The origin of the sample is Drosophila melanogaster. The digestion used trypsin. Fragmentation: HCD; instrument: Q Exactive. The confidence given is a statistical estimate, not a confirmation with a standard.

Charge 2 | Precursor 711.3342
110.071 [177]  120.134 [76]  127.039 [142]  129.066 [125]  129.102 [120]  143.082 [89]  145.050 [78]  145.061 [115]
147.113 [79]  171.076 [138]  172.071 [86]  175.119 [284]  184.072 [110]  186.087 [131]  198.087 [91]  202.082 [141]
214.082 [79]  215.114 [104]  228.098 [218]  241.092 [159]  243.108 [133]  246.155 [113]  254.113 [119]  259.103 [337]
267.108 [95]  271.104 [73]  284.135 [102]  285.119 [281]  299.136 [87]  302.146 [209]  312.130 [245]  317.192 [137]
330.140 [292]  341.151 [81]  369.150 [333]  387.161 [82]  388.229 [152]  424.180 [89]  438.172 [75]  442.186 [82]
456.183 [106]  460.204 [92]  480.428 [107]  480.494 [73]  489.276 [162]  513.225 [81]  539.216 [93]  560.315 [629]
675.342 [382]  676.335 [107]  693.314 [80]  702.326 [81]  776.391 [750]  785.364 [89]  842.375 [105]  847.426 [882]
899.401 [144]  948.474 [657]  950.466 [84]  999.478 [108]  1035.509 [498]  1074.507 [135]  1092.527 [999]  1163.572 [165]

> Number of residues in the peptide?
The peptide has 17 residues.

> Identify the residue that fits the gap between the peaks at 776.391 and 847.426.
The step is 71.035; alanine (A) has residue mass 71.037 and matches it.

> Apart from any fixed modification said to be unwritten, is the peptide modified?
Affirmative: deamidation on N11.

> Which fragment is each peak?
129.066 -> internal GA | 143.082 -> internal AA | 145.061 -> b2 | 172.071 -> internal GGG | 175.119 -> y1 | 184.072 -> b3-H2O | 186.087 -> internal GGA | 202.082 -> b3 | 241.092 -> b4-H2O | 243.108 -> internal GGGA | 246.155 -> y2 | 259.103 -> b4 | 302.146 -> a5 | 312.130 -> b5-H2O | 317.192 -> y3 | 330.140 -> b5 | 369.150 -> b6-H2O | 387.161 -> b6 | 388.229 -> y4 | 456.183 -> b7-H2O | 489.276 -> y5 | 560.315 -> y6 | 675.342 -> y7 | 702.326 -> precursor-H2O(2+) | 776.391 -> y8 | 847.426 -> y9 | 948.474 -> y10 | 1035.509 -> y11 | 1074.507 -> y12-H2O | 1092.527 -> y12 | 1163.572 -> y13

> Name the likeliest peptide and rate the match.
{"SGGGAGSTATN[Deamidated]ATAAAR": "confident"}

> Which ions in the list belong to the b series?
b2, b3, b4, b5 and b6.

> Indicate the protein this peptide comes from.
RH70372p (CG6340, Q8MQL9), residues 289 to 305 (not unique: other genes encoding it, 2).